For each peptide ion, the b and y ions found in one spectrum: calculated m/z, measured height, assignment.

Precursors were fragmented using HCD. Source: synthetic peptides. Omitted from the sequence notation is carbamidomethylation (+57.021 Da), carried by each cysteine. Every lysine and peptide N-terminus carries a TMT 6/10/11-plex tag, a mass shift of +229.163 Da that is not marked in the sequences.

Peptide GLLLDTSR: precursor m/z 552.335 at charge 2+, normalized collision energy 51
m=175.119;h=100.0 y1
m=400.276;h=88.0 b2
m=513.360;h=62.0 b3
m=287.192;h=56.0 b1
m=363.199;h=55.0 y3
m=741.471;h=18.0 b5
m=262.151;h=10.0 y2
m=626.444;h=9.0 b4
m=478.226;h=5.0 y4
m=591.310;h=3.0 y5
m=704.394;h=3.0 y6

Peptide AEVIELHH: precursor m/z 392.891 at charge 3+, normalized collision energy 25
m=529.318;h=100.0 b3
m=430.250;h=63.0 b2
m=535.262;h=39.0 y4
m=156.077;h=26.0 y1
m=406.220;h=13.0 y3
m=642.402;h=12.0 b4
m=648.346;h=11.0 y5
m=293.136;h=10.0 y2
m=324.677;h=7.0 y5^2
m=301.207;h=5.0 b1
m=511.298;h=5.0 b7^2
m=771.445;h=4.0 b5
m=203.614;h=2.0 y3^2
m=268.135;h=1.0 y4^2

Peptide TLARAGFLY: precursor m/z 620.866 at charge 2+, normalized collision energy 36
m=530.329;h=100.0 b8^2
m=910.515;h=92.3 y8
m=473.787;h=84.6 b7^2
m=295.165;h=53.9 y2
m=182.081;h=50.0 y1
m=331.218;h=50.0 b1
m=444.302;h=50.0 b2
m=797.430;h=46.1 y7
m=336.224;h=42.3 b4^2
m=946.567;h=42.3 b7
m=515.339;h=38.5 b3
m=400.253;h=19.2 b6^2
m=726.393;h=19.2 y6
m=1059.651;h=15.4 b8
m=799.499;h=7.7 b6

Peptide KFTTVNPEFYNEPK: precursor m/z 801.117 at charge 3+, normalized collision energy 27
m=473.328;h=100.0 y2
m=575.355;h=92.0 b6^2
m=688.403;h=69.0 b8^2
m=761.937;h=45.0 b9^2
m=518.334;h=25.0 b5^2
m=716.414;h=25.0 y4
m=626.824;h=24.0 y8^2
m=879.477;h=18.0 y5
m=965.012;h=17.0 b12^2
m=468.800;h=15.0 b4^2
m=602.371;h=13.0 y3
m=843.469;h=13.0 b10^2
m=1149.703;h=12.0 b6
m=1026.546;h=10.0 y6
m=900.490;h=9.0 b11^2
m=376.276;h=7.0 y1
m=623.882;h=7.0 b7^2
m=1252.641;h=6.0 y8
m=1035.660;h=5.0 b5
m=418.276;h=4.0 b3^2
m=587.428;h=3.0 b1
m=683.846;h=3.0 y9^2
m=237.168;h=2.0 y2^2
m=367.752;h=2.0 b2^2
m=936.592;h=2.0 b4
m=1155.588;h=2.0 y7
m=1375.799;h=2.0 b8
m=294.218;h=1.0 b1^2
m=440.242;h=1.0 y5^2
m=513.776;h=1.0 y6^2
m=734.497;h=1.0 b2
m=1366.684;h=1.0 y9

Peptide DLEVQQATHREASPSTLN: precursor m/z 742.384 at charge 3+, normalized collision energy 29
m=847.937;h=100.0 b13^2
m=587.324;h=62.0 b3
m=133.061;h=55.0 y1
m=804.421;h=43.0 b12^2
m=686.392;h=41.0 b4
m=939.979;h=36.0 b15^2
m=990.503;h=34.0 b16^2
m=345.197;h=29.0 b1
m=768.902;h=27.0 b11^2
m=246.145;h=26.0 y2
m=814.451;h=24.0 b5
m=704.381;h=20.0 b10^2
m=531.277;h=19.0 y5
m=458.281;h=11.0 b2
m=940.977;h=9.0 y17^2
m=1047.045;h=9.0 b17^2
m=942.509;h=8.0 b6
m=618.309;h=7.0 y6
m=689.346;h=7.0 y7
m=1013.547;h=6.0 b7
m=1111.549;h=5.0 y10
m=626.330;h=4.0 b9^2
m=347.193;h=3.0 y3

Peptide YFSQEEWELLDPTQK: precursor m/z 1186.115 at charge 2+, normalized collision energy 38
m=702.435;h=100.0 y4
m=393.234;h=39.0 b1
m=376.276;h=32.0 y1
m=540.302;h=18.0 b2
m=504.334;h=17.0 y2
m=1013.478;h=17.0 b6
m=884.435;h=13.0 b5
m=627.334;h=11.0 b3
m=755.393;h=10.0 b4
m=817.462;h=9.0 y5
m=1328.600;h=9.0 b8
m=605.382;h=6.0 y3
m=1199.557;h=6.0 b7
m=930.546;h=3.0 y6
m=1043.630;h=3.0 y7
m=1441.684;h=3.0 b9
m=1669.795;h=2.0 b11

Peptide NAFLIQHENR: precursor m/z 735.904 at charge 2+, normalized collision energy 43
m=675.403;h=100.0 b4
m=562.319;h=94.0 b3
m=344.213;h=81.0 b1
m=415.250;h=60.0 b2
m=289.162;h=51.0 y2
m=175.119;h=48.0 y1
m=788.487;h=41.0 b5
m=916.545;h=32.0 b6
m=796.406;h=18.0 y6
m=555.263;h=16.0 y4
m=909.490;h=14.0 y7
m=418.204;h=10.0 y3
m=683.322;h=10.0 y5
m=1127.596;h=10.0 y9

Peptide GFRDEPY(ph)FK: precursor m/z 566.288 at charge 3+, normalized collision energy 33
m=417.719;h=100.0 b5^2
m=863.427;h=31.0 y4
m=353.198;h=25.0 b4^2
m=432.217;h=12.0 y4^2
m=376.276;h=5.0 y1
m=523.344;h=5.0 y2
m=295.684;h=2.0 b3^2
m=466.245;h=1.0 b6^2
m=587.760;h=1.0 b7^2
m=766.374;h=1.0 y3
m=834.431;h=1.0 b5

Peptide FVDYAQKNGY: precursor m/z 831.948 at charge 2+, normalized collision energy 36
m=591.334;h=100.0 b3
m=377.239;h=51.0 b1
m=1072.562;h=32.0 y7
m=754.397;h=30.0 b4
m=825.434;h=27.0 b5
m=710.403;h=25.0 y4
m=476.307;h=22.0 b2
m=909.499;h=22.0 y6
m=838.462;h=19.0 y5
m=953.493;h=19.0 b6
m=1187.589;h=15.0 y8
m=1286.658;h=14.0 y9
m=712.901;h=12.0 b8^2
m=655.879;h=11.0 b7^2
m=741.411;h=7.0 b9^2